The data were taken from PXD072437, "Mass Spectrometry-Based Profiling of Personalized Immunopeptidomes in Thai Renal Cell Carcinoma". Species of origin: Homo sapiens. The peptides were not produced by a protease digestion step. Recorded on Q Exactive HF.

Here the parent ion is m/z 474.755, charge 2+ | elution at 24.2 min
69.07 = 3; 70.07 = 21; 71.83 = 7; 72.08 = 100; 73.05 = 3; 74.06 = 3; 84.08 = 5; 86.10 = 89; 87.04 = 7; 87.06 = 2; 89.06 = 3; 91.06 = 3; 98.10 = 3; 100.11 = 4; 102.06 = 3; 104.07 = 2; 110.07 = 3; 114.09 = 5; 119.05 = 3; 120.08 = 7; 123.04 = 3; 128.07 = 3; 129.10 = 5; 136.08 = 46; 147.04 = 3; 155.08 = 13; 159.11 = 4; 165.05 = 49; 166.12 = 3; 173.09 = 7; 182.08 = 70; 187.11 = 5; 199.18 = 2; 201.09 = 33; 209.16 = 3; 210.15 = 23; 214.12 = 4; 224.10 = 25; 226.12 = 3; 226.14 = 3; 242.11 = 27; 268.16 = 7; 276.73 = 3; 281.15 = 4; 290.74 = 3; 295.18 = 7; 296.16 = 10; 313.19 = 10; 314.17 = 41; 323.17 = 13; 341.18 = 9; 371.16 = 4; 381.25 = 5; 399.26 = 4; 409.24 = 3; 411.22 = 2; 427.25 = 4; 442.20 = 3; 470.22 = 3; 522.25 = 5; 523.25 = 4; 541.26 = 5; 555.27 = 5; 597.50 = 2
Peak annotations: 182.08 is y1+ | 281.15 is y2+ | 522.25 is y5+ | 201.09 is b2+ | 314.17 is b3+ | 427.25 is b4+ | 296.16 is b3-H2O+ | 409.24 is b4-H2O+ | 102.06 is a1+ | 173.09 is a2+ | 399.26 is a4+ | 155.08 is int(PG) | 159.11 is int(SV-CO) | 187.11 is int(SV) | 224.10 is int(PGS-H2O) | 242.11 is int(PGS) | 268.16 is int(IPG) | 341.18 is int(PGSV) | 381.25 is int(IIPG) | 70.07 is immonium P | 72.08 is immonium V | 86.10 is immonium L/I | 136.08 is immonium Y
Match: EAIIPGSVY, probability 0.95
Monoisotopic mass: 947.4964 Da
Matched intensity: 70%
Bond coverage: 5 of 8
Protein: Regulator of nonsense transcripts 1 (UPF1, Q92900)
Protein positions: 950-958
Measured neutral mass: 947.495 Da
Order taken from the database: E1-A2, P5-S7